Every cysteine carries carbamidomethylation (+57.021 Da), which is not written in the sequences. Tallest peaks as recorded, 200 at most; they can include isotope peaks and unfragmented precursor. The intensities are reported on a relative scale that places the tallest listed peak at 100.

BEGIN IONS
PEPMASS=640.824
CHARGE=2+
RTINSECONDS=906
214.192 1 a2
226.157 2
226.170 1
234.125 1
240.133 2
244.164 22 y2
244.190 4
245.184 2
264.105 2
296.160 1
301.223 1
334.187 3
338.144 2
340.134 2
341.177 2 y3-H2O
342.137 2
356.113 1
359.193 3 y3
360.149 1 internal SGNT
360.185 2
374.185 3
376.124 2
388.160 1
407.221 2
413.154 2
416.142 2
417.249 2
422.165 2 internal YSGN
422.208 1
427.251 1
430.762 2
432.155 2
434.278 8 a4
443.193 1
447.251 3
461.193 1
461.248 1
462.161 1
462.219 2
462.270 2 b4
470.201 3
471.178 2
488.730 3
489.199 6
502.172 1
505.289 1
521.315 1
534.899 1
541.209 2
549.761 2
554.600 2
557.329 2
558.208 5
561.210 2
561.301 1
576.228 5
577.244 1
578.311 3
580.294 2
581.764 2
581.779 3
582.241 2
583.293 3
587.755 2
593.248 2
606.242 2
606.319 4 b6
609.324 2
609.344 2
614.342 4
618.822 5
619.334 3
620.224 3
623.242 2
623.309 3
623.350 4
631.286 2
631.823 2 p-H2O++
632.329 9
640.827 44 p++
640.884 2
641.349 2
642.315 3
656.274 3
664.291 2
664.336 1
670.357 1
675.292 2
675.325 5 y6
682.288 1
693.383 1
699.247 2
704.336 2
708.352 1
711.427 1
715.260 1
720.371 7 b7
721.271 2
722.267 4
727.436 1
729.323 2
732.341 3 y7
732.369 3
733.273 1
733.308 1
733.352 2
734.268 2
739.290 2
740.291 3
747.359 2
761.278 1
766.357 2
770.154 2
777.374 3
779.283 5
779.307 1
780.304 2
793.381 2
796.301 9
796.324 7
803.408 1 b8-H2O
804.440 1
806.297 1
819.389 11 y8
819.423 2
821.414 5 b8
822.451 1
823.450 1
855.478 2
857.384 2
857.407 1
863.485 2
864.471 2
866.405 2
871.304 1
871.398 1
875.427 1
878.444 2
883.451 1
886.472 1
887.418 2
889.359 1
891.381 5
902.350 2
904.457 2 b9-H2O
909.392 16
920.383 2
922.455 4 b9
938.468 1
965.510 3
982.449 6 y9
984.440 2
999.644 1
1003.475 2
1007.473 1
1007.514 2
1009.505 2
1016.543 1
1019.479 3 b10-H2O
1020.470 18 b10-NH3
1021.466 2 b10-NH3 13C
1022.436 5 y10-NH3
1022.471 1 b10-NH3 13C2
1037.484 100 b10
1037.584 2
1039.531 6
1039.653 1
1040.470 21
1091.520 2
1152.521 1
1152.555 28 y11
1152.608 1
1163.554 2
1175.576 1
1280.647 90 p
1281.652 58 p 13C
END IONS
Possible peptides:
- KLGYSGNTTDPK, probability 99%
Theoretical neutral mass: 1279.6408 Da; Share of listed intensity explained: 56%; Protein: Spermidine/putrescine-binding periplasmic protein (potD, P0AFK9); Residues: 179-190; Organism: Escherichia coli; Precursor neutral mass: 1279.633 Da; Residues whose order the peaks leave open: L2-G3, P11-K12

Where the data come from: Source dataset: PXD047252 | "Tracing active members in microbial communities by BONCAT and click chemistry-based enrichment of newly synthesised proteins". The study covers Saccharomyces cerevisiae and Escherichia coli str. K-12 substr. W3110. Digestion of the proteins employed trypsin. Analysis was carried out on Bruker Daltonics timsTOF series.